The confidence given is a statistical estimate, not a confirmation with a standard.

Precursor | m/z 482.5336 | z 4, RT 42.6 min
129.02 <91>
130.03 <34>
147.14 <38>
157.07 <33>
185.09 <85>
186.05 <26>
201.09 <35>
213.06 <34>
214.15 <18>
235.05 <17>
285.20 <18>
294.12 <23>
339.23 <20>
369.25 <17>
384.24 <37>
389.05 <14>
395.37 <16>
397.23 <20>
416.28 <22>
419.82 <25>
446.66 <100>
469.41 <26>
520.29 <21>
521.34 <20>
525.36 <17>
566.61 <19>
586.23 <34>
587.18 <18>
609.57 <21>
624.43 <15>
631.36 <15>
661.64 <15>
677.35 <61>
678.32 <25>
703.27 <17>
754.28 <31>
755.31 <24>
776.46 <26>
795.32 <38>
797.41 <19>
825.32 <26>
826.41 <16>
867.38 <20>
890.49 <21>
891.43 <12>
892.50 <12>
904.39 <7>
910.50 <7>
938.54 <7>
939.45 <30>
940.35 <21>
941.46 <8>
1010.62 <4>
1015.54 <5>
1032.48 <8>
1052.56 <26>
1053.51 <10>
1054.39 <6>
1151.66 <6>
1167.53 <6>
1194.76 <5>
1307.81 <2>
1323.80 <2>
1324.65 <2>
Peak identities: y1 (147.14) | y2 (294.12) | y4 (521.34) | y6 (677.35) | y6(2+) (339.23) | y7 (776.46) | y8 (890.49) | y10 (1032.48) | b2 (213.06) | b12 (1151.66) | b14 (1307.81) | y1-H2O (129.02) | y10-NH3 (1015.54) | a2 (185.09) | a10 (938.54) | y6+i (678.32) | y8+i (891.43)
Peptide candidates:
#1 VLDAVRGSPAANVGVKVFK	near certain
Calculated mass: 1926.1051 Da
Mass error: +0.1 ppm
Source protein: Transthyretin (TTR, O46375)
Neutral mass: 1926.105 Da
Stretches of unproven order: V1-L2, D3-P9, K16-V17

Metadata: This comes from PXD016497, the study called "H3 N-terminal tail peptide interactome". The material is from Xenopus laevis. Sample details: material: egg extract; extract: biotinylated H3.3 N-terminal tail peptide pull-down, streptavidin beads. Enzymatic digestion was performed using trypsin. Instrument used: Orbitrap Fusion. Fragmentation used: HCD. Fragment m/z values are accurate only to about 0.5.